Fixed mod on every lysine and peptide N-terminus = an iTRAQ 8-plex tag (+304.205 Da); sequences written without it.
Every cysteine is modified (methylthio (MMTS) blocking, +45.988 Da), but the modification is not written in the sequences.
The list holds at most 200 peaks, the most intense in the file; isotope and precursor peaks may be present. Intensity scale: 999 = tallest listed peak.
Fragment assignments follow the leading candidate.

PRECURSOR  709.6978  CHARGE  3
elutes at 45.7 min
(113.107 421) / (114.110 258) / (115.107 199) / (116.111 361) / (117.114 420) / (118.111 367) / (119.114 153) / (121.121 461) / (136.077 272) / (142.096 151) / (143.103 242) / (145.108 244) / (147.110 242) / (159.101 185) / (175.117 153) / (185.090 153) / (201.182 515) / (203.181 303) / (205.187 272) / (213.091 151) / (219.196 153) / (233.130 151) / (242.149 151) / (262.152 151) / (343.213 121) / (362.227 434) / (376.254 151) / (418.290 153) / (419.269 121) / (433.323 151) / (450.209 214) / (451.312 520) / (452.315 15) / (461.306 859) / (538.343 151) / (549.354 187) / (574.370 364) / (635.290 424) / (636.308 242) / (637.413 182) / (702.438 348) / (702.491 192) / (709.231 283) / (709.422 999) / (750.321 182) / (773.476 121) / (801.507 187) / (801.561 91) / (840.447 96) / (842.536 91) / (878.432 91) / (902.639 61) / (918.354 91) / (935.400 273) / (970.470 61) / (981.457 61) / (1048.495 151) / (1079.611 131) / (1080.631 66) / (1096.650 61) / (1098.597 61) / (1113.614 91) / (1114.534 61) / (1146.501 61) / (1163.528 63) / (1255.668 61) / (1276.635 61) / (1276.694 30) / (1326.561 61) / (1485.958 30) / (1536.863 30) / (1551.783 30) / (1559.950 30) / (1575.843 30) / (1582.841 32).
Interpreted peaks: 175.117 -> y1 | 262.152 -> y2 | 450.209 -> y4 | 635.290 -> y6 | 750.321 -> y7 | 935.400 -> y9 | 1048.495 -> y10 | 1163.528 -> y11 | 1326.561 -> y12 | 362.227 -> b1 | 461.306 -> b2 | 702.438 -> b4 | 801.507 -> b5 | 1079.611 -> b7 | 918.354 -> y9-NH3 | 1146.501 -> y11-NH3 | 136.077 -> imm(Y) | 113.107 -> tag reporter | 114.110 -> tag reporter | 115.107 -> tag reporter | 116.111 -> tag reporter | 117.114 -> tag reporter | 118.111 -> tag reporter | 119.114 -> tag reporter | 121.121 -> tag reporter
Putative peptide: GVIQVYDLGQDGQGMSR
Confidence: 99%
Other possibilities: none
Modifications: only the fixed ones
Elemental formula: C83[13C]7H147N26[15N]O30S
Precursor mass error: -0.8 ppm
Intensity explained: 45%
Cleavages seen: 12 of 16
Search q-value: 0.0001
Protein: Nuclear pore complex protein Nup155 (NUP155, O75694)
Species: Homo sapiens
Observed mass: 2126.072 Da
Residues the ladder does not order: I3-Q4, G9-Q10, G12-Q13, G14-M15

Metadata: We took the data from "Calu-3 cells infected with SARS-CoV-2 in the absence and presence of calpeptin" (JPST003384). The biological material was derived from Homo sapiens. The sample: strain: Calu-3; material: cells. Protease for the digest: trypsin. Instrument: TripleTOF 5600.